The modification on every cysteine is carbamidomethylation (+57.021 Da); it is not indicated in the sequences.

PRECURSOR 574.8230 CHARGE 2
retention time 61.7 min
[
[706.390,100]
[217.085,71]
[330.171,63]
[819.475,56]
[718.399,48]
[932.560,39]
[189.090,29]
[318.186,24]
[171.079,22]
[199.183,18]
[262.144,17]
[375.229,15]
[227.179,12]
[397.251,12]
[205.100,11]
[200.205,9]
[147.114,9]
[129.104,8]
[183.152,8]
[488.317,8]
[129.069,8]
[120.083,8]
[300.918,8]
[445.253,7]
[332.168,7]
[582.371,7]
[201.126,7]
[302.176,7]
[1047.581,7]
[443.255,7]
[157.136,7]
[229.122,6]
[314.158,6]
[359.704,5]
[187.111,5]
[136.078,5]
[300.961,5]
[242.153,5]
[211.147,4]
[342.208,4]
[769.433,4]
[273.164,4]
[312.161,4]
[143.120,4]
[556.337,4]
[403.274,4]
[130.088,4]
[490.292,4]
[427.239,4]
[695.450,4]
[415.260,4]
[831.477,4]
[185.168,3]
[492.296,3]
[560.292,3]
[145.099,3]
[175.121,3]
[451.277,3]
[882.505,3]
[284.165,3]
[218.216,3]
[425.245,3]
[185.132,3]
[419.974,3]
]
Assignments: 147.114 -> y(1), 262.144 -> y(2), 375.229 -> y(3), 488.317 -> y(4), 706.390 -> y(6), 819.475 -> y(7), 932.560 -> y(8), 1047.581 -> y(9), 217.085 -> b(2), 330.171 -> b(3), 443.255 -> b(4), 129.104 -> y(1)-18, 130.088 -> y(1)-17, 312.161 -> b(3)-18, 425.245 -> b(4)-18, 189.090 -> a(2), 302.176 -> a(3), 415.260 -> a(4), 199.183 -> internal LI-28, 201.126 -> internal SL, 227.179 -> internal LI, 229.122 -> internal DL, 314.158 -> internal IMS-18, 332.168 -> internal IMS, 342.208 -> internal DLI, 445.253 -> internal LIMS
Putative IDs: {"TDLIMSLLDK": 0.99}
Formula: C50H89N11O17S; Calculated mass: 1147.6159 Da; Error: +13.6 ppm; Cleavages seen: 8 of 9; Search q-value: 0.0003; Neutral mass: 1147.631 Da; Residues whose order the peaks leave open: M5-S6

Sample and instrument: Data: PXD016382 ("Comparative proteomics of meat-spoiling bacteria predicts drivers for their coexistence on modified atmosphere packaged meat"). Sample conditions: material: bacterial cells; medium: meat simulation medium; time: exponential growth phase. Proteins were cut into peptides with trypsin. The mass spectrometer used was Q Exactive HF-X, with HCD as the fragmentation method.